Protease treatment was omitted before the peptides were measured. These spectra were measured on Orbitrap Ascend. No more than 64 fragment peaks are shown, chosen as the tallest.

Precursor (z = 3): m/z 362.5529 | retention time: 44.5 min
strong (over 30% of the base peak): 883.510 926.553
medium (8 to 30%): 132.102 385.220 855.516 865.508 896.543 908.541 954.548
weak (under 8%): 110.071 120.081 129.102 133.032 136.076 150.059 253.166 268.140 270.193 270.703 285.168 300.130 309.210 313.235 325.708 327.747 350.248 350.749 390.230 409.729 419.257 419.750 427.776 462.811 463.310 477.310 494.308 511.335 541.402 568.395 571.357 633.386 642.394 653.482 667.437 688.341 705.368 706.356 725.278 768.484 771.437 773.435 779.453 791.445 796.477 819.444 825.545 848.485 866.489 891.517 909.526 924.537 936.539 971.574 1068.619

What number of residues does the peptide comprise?
Length: 9 residues.

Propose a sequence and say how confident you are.
1. QRLIRESAL (very high, 99%)

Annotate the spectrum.
| m/z | ion |
|---|---|
| 132.102 | y1 |
| 268.140 | b2-NH3 |
| 285.168 | b2 |
| 325.708 | b5-NH3²⁺ |
| 390.230 | b6-NH3²⁺ |
| 494.308 | b4-NH3 |
| 511.335 | b4 |
| 667.437 | b5 |
| 768.484 | a6 |
| 779.453 | b6-NH3 |
| 796.477 | b6 |
| 855.516 | a7 |
| 865.508 | b7-H2O |
| 866.489 | b7-NH3 |
| 883.510 | b7 |
| 926.553 | a8 |
| 936.539 | b8-H2O |
| 954.548 | b8 |

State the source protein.
Claspin (CLSPN, Q9HAW4), residues 294 to 302.

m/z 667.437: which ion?
m/z 667.437 is identified as b5, representing the first 5 residues (QRLIR), charge 1+.

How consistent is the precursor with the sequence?
The m/z calculates to 362.5524, so the error is +1.5 ppm.